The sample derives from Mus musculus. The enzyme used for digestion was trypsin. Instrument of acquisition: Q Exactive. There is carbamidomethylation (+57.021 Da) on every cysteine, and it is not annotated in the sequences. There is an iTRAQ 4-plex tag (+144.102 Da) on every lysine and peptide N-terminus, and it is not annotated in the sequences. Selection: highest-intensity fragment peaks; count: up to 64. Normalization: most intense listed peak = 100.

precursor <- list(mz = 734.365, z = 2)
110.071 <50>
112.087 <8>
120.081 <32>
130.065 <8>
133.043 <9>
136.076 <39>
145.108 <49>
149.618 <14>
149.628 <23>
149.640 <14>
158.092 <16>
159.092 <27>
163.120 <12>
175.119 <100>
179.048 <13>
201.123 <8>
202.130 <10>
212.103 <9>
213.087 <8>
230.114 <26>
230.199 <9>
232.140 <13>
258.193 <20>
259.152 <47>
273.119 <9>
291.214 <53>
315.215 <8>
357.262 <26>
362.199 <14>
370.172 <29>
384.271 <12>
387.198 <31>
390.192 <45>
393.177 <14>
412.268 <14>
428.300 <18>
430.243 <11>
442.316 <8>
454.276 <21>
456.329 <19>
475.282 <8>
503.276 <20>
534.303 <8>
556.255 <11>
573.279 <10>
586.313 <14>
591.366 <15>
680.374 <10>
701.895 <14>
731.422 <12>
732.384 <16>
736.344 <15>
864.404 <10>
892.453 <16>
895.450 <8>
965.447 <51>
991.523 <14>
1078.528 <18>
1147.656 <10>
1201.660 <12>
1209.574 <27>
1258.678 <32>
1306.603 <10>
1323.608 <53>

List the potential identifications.
NMITQYWPDR - very strong

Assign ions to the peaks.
{"R-NH3 immonium": 112.087, "Y immonium": 136.076, "tag ion": 145.108, "y1-NH3": 158.092, "W immonium": 159.092, "y1": 175.119, "int. TQ-H2O": 212.103, "int. PD": 213.087, "int. TQ": 230.114, "b1": 259.152, "y2-NH3": 273.119, "a2": 362.199, "y3-NH3": 370.172, "y3": 387.198, "b2": 390.192, "int. TQY": 393.177, "a3": 475.282, "b3": 503.276, "y4-NH3": 556.255, "y4": 573.279, "b4-H2O": 586.313, "b5": 732.384, "y5": 736.344, "y6": 864.404, "b6": 895.450, "y7": 965.447, "y8": 1078.528, "y9": 1209.574}

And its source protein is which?
Importin-7 (Ipo7, Q9EPL8), residues 62 to 71.

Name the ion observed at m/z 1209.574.
Peak m/z 1209.574 -> y9: the last 9 residues (MITQYWPDR), charge 1+.